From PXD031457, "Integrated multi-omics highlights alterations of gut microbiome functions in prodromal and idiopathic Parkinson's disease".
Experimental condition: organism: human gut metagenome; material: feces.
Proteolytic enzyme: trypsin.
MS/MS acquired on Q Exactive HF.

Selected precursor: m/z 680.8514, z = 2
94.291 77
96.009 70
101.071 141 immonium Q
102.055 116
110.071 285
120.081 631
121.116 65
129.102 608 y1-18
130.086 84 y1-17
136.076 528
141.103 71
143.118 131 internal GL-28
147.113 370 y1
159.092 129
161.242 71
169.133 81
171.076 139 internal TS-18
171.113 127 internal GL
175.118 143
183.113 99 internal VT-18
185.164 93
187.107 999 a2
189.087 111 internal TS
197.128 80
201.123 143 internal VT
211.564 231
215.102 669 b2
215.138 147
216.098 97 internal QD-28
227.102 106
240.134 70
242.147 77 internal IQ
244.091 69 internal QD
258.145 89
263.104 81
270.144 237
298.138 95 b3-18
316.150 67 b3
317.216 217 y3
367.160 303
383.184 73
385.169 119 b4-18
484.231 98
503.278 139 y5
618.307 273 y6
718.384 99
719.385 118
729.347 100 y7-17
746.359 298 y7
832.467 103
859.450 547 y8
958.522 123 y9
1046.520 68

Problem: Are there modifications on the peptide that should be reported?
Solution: Negative.

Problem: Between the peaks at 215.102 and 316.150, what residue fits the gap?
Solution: Measured gap 101.048 versus residue mass 101.048: a match to threonine (T).

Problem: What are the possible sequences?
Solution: DVTSVIQDADGLK (99%)

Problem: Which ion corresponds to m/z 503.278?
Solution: Ion y5 is the peak at m/z 503.278: the last 5 residues (ADGLK), charge 1+.

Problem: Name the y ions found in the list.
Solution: y1, y3, y5, y6, y7, y8 and y9.

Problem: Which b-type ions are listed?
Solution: b2 and b3.